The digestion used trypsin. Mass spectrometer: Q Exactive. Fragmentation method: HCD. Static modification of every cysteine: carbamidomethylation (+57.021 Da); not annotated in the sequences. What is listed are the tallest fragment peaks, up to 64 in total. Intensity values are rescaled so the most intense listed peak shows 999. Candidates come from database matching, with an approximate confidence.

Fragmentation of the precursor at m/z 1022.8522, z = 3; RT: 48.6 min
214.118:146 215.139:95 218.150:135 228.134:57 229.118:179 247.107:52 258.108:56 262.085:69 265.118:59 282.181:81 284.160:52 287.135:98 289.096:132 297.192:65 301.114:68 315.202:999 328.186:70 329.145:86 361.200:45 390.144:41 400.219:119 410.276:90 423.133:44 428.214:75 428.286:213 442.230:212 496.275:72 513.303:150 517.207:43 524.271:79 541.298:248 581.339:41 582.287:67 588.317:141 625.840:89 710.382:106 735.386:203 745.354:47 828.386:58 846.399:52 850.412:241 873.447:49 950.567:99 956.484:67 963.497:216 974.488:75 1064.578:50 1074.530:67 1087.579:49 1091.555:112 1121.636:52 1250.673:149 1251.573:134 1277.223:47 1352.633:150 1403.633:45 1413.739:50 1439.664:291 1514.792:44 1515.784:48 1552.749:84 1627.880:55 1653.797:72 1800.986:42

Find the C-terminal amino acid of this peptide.
Residue: lysine (K).

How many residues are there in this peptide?
The peptide is 27 residues long.

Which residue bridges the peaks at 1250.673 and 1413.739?
They sit 163.066 apart, and that matches tyrosine (Y) (residue mass 163.063).

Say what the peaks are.
214.118 [VN internal] | 215.139 [TL internal] | 218.150 [y2] | 229.118 [b2] | 247.107 [YT-H2O internal] | 262.085 [TC internal] | 265.118 [YT internal] | 282.181 [PAI internal] | 289.096 [CQ internal] | 297.192 [y3-H2O] | 301.114 [GNE internal] | 315.202 [y3] | 328.186 [b3] | 329.145 [DVN internal] | 390.144 [TCQ internal] | 410.276 [y4-H2O] | 423.133 [DFC internal] | 428.214 [DVNV internal] | 428.286 [y4] | 442.230 [b4] | 513.303 [a5] | 517.207 [CQLD internal] | 524.271 [b5-NH3] | 541.298 [b5] | 582.287 [PAIGNE internal] | 588.317 [y5] | 625.840 [b12(2+)] | 735.386 [y6] | 850.412 [y7] | 950.567 [b9] | 963.497 [y8] | 1074.530 [y9-NH3] | 1091.555 [y9] | 1121.636 [b11] | 1250.673 [b12] | 1352.633 [y11] | 1413.739 [b13] | 1439.664 [y12] | 1514.792 [b14] | 1515.784 [b14 iso1] | 1552.749 [y13] | 1627.880 [b15] | 1653.797 [y14]

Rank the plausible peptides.
1. LDVNVKPAIGNEYTLSTCQLDFCLPAK, 99%

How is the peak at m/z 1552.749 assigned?
m/z 1552.749 is identified as y13, representing the last 13 residues (LSTCQLDFCLPAK), charge 1+.

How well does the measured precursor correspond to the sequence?
+4.8 ppm, based on a calculated m/z of 1022.8473.